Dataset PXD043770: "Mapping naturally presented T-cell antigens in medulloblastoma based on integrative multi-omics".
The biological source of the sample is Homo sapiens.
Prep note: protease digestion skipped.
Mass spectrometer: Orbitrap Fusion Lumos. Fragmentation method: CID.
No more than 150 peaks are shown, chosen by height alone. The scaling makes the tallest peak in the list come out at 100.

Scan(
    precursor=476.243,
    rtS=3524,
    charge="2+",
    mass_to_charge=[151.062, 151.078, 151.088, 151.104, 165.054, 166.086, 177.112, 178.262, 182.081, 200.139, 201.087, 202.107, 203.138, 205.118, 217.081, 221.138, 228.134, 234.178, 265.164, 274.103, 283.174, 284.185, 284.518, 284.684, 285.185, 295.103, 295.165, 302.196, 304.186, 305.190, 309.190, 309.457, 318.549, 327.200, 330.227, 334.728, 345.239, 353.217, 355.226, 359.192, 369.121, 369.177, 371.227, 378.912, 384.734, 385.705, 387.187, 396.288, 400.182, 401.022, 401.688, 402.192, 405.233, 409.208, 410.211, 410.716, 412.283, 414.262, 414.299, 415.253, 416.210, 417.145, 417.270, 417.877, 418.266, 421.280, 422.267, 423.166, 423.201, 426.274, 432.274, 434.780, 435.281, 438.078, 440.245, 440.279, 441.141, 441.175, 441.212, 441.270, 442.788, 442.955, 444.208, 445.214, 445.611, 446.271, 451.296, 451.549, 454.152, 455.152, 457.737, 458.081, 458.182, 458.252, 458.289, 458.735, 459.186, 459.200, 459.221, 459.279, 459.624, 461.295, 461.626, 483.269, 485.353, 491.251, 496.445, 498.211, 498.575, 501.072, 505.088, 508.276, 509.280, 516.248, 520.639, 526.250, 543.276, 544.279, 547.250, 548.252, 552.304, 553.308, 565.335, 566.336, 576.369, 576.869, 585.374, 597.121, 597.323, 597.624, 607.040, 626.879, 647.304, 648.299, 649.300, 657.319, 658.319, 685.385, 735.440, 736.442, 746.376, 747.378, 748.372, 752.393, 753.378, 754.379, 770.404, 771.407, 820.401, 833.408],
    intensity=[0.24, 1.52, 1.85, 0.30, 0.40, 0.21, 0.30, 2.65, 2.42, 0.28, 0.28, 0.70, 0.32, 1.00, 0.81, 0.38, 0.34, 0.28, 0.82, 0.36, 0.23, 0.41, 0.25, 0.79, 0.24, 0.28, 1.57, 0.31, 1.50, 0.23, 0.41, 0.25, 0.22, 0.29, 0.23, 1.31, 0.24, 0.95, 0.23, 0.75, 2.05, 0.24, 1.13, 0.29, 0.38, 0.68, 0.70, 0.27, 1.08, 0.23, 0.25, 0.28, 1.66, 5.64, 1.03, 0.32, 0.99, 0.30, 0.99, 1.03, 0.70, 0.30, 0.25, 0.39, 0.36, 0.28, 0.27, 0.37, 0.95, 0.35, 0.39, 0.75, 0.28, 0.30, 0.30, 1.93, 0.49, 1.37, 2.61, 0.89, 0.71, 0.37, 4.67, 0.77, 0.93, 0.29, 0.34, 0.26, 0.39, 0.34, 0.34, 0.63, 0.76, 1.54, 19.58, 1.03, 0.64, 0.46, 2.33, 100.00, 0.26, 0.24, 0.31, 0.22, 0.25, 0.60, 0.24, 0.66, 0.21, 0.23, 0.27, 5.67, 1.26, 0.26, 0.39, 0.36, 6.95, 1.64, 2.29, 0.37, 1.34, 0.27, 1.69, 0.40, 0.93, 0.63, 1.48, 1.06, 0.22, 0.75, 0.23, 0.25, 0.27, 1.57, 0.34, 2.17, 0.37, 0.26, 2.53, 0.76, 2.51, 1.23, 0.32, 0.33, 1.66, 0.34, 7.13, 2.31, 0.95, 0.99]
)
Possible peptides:
#1 TENVVNLY - likely, 80%
#2 NSELVNIY - long shot, 20%
Observed mass: 950.471 Da
Ions assigned, assuming the first: 182.081 y1; 295.165 y2; 409.208 y3; 410.211 y3 isotope; 416.210 a4; 444.208 b4; 445.214 b4 isotope; 491.251 y4-NH3; 508.276 y4; 509.280 y4 isotope; 526.250 b5-NH3; 543.276 b5; 544.279 b5 isotope; 657.319 b6; 658.319 b6 isotope; 752.393 b7-H2O; 753.378 b7-NH3; 754.379 b7-NH3 isotope; 770.404 b7; 771.407 b7 isotope; 833.408 y7-NH3
Further peaks fit a co-eluting peptide: AEAQFTTAL, charge 2, m/z 476.24; its peaks: 201.087 b2; 203.138 y2; 304.186 y3; 400.182 b4; 405.233 y4; 547.250 b5; 552.304 y5; 648.299 b6